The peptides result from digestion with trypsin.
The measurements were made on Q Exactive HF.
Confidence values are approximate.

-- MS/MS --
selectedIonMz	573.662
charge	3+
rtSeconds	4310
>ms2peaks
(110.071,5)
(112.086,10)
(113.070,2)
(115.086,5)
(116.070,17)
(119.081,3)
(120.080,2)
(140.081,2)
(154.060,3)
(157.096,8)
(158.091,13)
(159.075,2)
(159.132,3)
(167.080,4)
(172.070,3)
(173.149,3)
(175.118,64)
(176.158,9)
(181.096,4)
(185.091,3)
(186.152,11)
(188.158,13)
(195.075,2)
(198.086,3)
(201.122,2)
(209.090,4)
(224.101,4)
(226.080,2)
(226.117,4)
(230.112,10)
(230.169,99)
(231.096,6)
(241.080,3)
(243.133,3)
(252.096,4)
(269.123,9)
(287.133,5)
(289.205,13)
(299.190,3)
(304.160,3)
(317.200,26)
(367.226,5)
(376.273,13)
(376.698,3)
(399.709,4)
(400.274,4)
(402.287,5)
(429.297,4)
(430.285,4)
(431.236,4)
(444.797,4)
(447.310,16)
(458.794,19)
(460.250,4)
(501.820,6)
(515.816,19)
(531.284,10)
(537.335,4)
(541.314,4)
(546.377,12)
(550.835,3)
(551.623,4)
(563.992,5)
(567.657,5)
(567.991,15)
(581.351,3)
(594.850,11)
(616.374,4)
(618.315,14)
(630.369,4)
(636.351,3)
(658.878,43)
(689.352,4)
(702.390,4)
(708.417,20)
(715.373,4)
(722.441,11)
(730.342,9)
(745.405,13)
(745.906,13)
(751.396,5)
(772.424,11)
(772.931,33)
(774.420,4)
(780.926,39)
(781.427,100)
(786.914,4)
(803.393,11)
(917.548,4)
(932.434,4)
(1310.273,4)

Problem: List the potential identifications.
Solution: [TMT6plex]-SIK[TMT6plex]ENASAGVER
Probability correct: 99%

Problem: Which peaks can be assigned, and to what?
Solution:
175.118 → y1
304.160 → y2
460.250 → y4
531.284 → y5
618.315 → y6
689.352 → y7
803.393 → y8
932.434 → y9
317.200 → b1
430.285 → b2
458.794 → b4(2+)
515.816 → b5(2+)
594.850 → b7(2+)
630.369 → b8(2+)
658.878 → b9(2+)
708.417 → b10(2+)
772.931 → b11(2+)
158.091 → y1-NH3
287.133 → y2-NH3
636.351 → y10-H2O(2+)
289.205 → a1
402.287 → a2
567.657 → precursor-H2O(3+)
567.991 → precursor-NH3(3+)
230.112 → internal-ASA
112.086 → imm. R-NH3
230.169 → intact tag

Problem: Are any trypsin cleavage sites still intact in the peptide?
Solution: Missed sites: 1, after K3.

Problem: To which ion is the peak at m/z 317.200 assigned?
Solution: You are looking at b1 at m/z 317.200, which corresponds to the first residue (S), charge 1+.